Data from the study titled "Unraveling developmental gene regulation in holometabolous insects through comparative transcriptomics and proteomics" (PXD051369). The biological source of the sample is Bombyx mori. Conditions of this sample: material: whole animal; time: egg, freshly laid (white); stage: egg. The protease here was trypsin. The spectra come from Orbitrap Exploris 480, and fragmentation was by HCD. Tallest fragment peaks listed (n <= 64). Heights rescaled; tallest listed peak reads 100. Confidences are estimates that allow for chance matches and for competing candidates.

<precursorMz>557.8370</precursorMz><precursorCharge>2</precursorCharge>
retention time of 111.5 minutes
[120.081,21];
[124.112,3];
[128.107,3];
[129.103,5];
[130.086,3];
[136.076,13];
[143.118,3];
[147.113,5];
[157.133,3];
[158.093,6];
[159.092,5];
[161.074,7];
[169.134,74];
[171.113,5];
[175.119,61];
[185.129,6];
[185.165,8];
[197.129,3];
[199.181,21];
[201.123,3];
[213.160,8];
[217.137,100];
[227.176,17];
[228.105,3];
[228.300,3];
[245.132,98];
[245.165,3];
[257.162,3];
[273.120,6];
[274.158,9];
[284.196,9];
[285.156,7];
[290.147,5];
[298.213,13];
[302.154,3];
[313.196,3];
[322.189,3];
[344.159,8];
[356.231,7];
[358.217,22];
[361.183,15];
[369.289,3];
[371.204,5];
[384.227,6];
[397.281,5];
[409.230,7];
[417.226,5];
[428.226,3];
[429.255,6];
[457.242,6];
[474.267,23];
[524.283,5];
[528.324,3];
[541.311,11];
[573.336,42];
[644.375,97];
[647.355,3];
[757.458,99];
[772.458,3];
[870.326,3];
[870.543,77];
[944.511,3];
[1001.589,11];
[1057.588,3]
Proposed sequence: LMILAVLADR
Assignment confidence: very high, 99%
PTMs: none
Chemical formula: C50H91N13O13S
Theoretical neutral mass: 1113.6580 Da
Precursor error: +1.3 ppm
Explained intensity: 76%
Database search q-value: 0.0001
Protein match: phospholipase A2 (A0A8R1WNI2)
Residues: 568-577
Protein's organism: Bombyx mori
Fragment annotation: [(143.118, "internal AV-CO"), (157.133, "internal LA-CO"), (158.093, "y1-NH3"), (171.113, "internal AV"), (175.119, "y1"), (185.129, "internal LA"), (185.165, "internal VL-CO"), (199.181, "internal IL-CO"), (213.160, "internal VL"), (217.137, "a2"), (227.176, "internal IL"), (245.132, "b2"), (273.120, "y2-NH3"), (284.196, "internal LAV"), (290.147, "y2"), (298.213, "internal ILA"), (344.159, "y3-NH3"), (358.217, "b3"), (361.183, "y3"), (397.281, "internal ILAV"), (429.255, "internal MILA"), (457.242, "y4-NH3"), (474.267, "y4"), (573.336, "y5"), (644.375, "y6"), (757.458, "y7"), (870.543, "y8"), (1001.589, "y9")]